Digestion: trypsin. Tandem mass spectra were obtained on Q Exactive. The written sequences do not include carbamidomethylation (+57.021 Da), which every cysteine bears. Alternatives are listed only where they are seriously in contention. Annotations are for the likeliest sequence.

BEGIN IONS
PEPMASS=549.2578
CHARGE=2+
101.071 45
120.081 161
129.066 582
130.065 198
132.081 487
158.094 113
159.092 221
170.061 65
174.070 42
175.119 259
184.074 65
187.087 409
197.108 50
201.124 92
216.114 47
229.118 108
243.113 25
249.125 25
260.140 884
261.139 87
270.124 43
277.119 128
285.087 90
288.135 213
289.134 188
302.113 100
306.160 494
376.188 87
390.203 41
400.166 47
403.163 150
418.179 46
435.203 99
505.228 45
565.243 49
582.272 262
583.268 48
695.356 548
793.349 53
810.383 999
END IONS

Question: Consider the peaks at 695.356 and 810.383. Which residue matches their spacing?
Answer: The difference is 115.027, which corresponds to aspartate (D), residue mass 115.027.

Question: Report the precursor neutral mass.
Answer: Take the m/z, subtract 1.00728, multiply what remains by 2, and you get 1096.501 Da.

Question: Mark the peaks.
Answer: y1 (175.119) | y2 (306.160) | y3 (435.203) | y4 (582.272) | y5 (695.356) | y6 (810.383) | b2 (288.135) | b3 (403.163) | y1-NH3 (158.094) | y2-NH3 (289.134) | y3-NH3 (418.179) | y4-NH3 (565.243) | y6-NH3 (793.349) | b2-H2O (270.124) | a2 (260.140) | internal DL-CO (201.124) | internal DL (229.118) | internal FE-CO (249.125) | internal FE (277.119) | internal WD (302.113) | internal DLF (376.188) | internal LFE (390.203) | internal DLFE (505.228) | F immonium (120.081) | W immonium (159.092)

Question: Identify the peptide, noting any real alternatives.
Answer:
  TWDLFEMR	0.99

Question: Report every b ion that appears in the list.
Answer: b2 and b3.

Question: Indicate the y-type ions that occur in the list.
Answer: y1, y2, y3, y4, y5 and y6.

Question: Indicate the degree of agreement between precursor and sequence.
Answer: That is an error of -0.1 ppm, since the calculated m/z is 549.2579.

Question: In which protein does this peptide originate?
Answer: 40S ribosomal protein S20 (NCU06892, Q7S3G1), residues 76 to 83.